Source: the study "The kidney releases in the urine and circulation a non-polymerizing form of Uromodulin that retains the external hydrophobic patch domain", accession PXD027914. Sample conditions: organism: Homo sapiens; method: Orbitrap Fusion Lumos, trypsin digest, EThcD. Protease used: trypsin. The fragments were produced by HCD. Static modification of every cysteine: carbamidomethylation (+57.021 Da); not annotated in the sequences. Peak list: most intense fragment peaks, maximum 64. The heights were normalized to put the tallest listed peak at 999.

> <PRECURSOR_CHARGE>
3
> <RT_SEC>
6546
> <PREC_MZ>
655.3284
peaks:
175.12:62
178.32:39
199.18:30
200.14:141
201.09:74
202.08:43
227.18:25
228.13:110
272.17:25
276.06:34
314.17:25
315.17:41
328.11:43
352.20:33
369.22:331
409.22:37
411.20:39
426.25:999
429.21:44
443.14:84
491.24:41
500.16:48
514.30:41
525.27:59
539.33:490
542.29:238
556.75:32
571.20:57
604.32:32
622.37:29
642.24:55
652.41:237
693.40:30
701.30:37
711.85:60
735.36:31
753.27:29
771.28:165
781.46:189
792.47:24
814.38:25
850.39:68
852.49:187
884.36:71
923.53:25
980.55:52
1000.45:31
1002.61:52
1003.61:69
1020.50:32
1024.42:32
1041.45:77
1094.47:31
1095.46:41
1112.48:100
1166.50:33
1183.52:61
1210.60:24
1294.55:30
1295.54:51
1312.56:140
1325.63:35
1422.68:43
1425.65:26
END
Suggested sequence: NLSNLPDDDGAAELLGPPR (99%)
Modifications: none; Calculated mass: 1962.9647 Da; Error: -0.7 ppm; Matched intensity: 83%; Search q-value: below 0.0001
Fragment assignments:
mz,ion
426.25,y(4)
539.33,y(5)
369.22,y(3)
542.29,b(5)
652.41,y(6)
781.46,y(7)
852.49,y(8)
200.14,a(2)
1312.56,b(13)
228.13,b(2)
1112.48,b(11)
443.14,internal PDDD
1041.45,b(10)
201.09,internal AE
175.12,y(1)
1183.52,b(12)
711.85,y(14)^2+
525.27,b(5)-NH3
571.20,internal PDDDGA
980.55,y(10)
1295.54,b(13)-NH3
500.16,internal PDDDG
429.21,b(4)
1422.68,y(14)
202.08,internal SN
328.11,internal PDD
514.30,a(5)
1095.46,b(11)-NH3
315.17,b(3)
411.20,b(4)-H2O
409.22,y(4)-NH3
1325.63,y(13)
1166.50,b(12)-NH3
352.20,y(3)-NH3
1024.42,b(10)-NH3
1094.47,b(11)-H2O
199.18,internal LL-CO
1294.55,b(13)-H2O
1425.65,b(14)
272.17,y(2)
923.53,y(9)
314.17,internal AEL
227.18,internal LL
1210.60,y(12)